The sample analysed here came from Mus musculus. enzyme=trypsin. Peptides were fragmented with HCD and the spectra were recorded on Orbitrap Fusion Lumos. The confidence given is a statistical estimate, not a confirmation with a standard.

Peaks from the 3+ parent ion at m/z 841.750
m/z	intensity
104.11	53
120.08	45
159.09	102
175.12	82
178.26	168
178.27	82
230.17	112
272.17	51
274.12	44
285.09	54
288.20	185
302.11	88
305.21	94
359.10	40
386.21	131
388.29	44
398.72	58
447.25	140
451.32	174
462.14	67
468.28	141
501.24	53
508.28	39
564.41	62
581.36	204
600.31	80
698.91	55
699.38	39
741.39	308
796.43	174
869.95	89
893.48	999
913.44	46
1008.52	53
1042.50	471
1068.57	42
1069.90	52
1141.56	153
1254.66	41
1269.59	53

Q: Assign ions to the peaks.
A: [(893.48, "y8+"), (1042.50, "b5+"), (741.39, "b3+"), (581.36, "b2+"), (796.43, "y7+"), (1141.56, "b6+"), (468.28, "b1+"), (447.25, "y8++"), (386.21, "y3+"), (159.09, "imm W"), (305.21, "cleaved tag"), (302.11, "internal-WD"), (175.12, "y1+"), (600.31, "y5+"), (462.14, "internal-C(cam)WD"), (398.72, "y7++"), (501.24, "y4+"), (1008.52, "y9+"), (1269.59, "y11+"), (272.17, "y2+"), (274.12, "internal-LC(cam)"), (1254.66, "b7+"), (699.38, "y6+"), (508.28, "internal-PPVVD")]

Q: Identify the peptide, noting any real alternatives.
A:
* (tmtpro)-YLC(cam)WDVLC(cam)TDPPVVDNPR, 99%

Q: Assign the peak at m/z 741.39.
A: What appears at m/z 741.39 is b3+, namely the first 3 residues (YLC), charge 1+.